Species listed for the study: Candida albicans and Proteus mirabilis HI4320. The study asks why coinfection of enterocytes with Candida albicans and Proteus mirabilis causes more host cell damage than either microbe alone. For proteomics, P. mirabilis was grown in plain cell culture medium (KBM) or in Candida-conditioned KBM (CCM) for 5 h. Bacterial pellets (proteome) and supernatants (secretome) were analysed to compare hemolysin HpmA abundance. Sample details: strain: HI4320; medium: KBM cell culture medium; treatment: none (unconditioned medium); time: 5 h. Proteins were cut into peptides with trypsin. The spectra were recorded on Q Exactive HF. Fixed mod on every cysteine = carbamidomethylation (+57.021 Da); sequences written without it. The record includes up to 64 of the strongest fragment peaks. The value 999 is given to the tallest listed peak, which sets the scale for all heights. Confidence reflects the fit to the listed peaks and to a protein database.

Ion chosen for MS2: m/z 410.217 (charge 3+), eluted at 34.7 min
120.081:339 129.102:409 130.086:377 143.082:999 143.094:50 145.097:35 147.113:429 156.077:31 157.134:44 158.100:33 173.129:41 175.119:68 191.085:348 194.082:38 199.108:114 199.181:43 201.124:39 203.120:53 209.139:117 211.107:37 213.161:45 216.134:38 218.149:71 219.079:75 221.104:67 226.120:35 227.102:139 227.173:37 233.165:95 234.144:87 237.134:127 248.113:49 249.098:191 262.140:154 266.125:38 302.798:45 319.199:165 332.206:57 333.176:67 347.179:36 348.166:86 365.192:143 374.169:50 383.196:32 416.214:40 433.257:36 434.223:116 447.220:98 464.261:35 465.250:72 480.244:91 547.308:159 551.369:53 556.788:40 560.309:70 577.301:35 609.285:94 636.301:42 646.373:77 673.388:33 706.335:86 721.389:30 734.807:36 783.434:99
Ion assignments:
ion	m/z
y1 +K	147.113
y2 +A	218.149
y3 +T	319.199
y4 +D	434.223
y5 +I	547.308
y6 +V	646.373
y7 +H	783.434
b2 +SM	219.079
y1-H2O	129.102
y1-NH3	130.086
y2-NH3	201.124
y4-H2O	416.214
a2	191.085
VQH internal	365.192
VQHV internal	464.261
Call: SMVQHVIDTAK (0.99)
Modifications: none | Molecular formula: C52H89N15O17S | Share of listed intensity explained: 37% | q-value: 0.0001 | Source protein: Bifunctional protein GlmU (glmU, B4F0E9) | Position in protein: 34-44 | Precursor neutral mass: 1227.629 Da